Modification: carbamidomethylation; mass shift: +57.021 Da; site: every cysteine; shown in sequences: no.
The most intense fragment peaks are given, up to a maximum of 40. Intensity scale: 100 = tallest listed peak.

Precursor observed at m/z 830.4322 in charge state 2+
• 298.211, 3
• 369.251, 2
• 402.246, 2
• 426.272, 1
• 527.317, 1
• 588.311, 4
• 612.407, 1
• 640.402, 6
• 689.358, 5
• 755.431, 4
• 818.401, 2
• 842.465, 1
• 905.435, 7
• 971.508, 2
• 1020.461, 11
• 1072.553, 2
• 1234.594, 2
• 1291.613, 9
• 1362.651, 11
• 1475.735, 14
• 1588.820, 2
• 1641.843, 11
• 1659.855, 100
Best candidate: ALLAGK[+86.0368]DSETGENIR, probability 90%
PTMs: hydroxyisobutyrylation on K6
Elemental formula: C69H118N20O27
Precursor mass error: +1.4 ppm
Explained intensity: 94%
Order not shown by the fragments: G11-E12, N13-R15
Fragment ions: b3 at 298.211, b4 at 369.251, y3 at 402.246, b5 at 426.272, y5 at 588.311, a6 at 612.407, b6 at 640.402, y6 at 689.358, b7 at 755.431, y7 at 818.401, b8 at 842.465, y8 at 905.435, b9 at 971.508, y9 at 1020.461, b10 at 1072.553, y10 at 1234.594, y11 at 1291.613, y12 at 1362.651, y13 at 1475.735, y14 at 1588.820, parent at 1659.855

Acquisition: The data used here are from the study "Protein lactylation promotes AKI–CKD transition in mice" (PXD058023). Species of origin: Mus musculus. Conditions of this sample: material: kidney. The sample was digested using trypsin. Data acquired on timsTOF Pro. Charge deconvolution was applied to those fragments whose charge was readable.